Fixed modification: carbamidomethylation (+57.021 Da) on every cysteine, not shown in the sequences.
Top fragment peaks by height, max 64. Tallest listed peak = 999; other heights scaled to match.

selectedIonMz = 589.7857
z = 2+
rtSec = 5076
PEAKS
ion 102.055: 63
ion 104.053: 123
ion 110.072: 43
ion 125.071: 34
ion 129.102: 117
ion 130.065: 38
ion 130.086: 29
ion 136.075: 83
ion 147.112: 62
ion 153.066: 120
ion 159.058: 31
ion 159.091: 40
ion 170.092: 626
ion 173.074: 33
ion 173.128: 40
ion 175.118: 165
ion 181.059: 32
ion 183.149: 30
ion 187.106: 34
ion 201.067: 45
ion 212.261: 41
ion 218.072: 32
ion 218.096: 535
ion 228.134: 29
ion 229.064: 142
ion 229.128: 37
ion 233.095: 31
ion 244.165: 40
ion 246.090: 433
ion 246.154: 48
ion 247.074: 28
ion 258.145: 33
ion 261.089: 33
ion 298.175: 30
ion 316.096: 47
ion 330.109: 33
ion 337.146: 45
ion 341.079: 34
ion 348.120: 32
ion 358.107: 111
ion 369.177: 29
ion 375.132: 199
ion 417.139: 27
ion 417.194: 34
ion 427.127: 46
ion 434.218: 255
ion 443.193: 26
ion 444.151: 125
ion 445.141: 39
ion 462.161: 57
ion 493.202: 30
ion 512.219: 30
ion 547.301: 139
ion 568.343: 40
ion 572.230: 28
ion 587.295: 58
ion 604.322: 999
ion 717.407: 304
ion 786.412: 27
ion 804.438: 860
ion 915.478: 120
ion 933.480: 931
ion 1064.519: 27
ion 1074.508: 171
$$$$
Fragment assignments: 102.06 -> E immonium; 104.05 -> M immonium; 175.12 -> y1; 218.10 -> a2; 228.13 -> GLG internal; 229.06 -> b2-NH3; 229.13 -> y2-NH3; 233.10 -> ME-CO internal; 246.09 -> b2; 246.15 -> y2; 258.15 -> SIG internal; 261.09 -> ME internal; 330.11 -> MES-H2O internal; 348.12 -> MES internal; 358.11 -> b3-NH3; 375.13 -> b3; 417.19 -> y4-NH3; 434.22 -> y4; 444.15 -> b4-H2O; 445.14 -> b4-NH3; 462.16 -> b4; 547.30 -> y5; 587.30 -> y6-NH3; 604.32 -> y6; 717.41 -> y7; 804.44 -> y8; 915.48 -> y9-H2O; 933.48 -> y9; 1064.52 -> y10
Peptide: NMESIGLGMAR
Reliability: 99%
Calculated mass: 1177.5584 Da
Precursor mass error: -1.3 ppm
From protein: Uroplakin-2 (Upk2, P38575)
Residues: 142-152
Organism: Mus musculus

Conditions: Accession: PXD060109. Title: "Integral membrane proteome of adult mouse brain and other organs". Sample origin: Mus musculus. Label-free quantitative proteomics of integral membrane fractions from brain and other organs of adult wild-type mice, used to compare the abundance of calcium transport systems (PMCA, NCX, SERCA) across tissues. There is one run per tissue. Sample details: genotype: wild type; material: bladder; extract: integral membrane fraction (carbonate-extracted); time: adult. Protein digestion was performed with trypsin.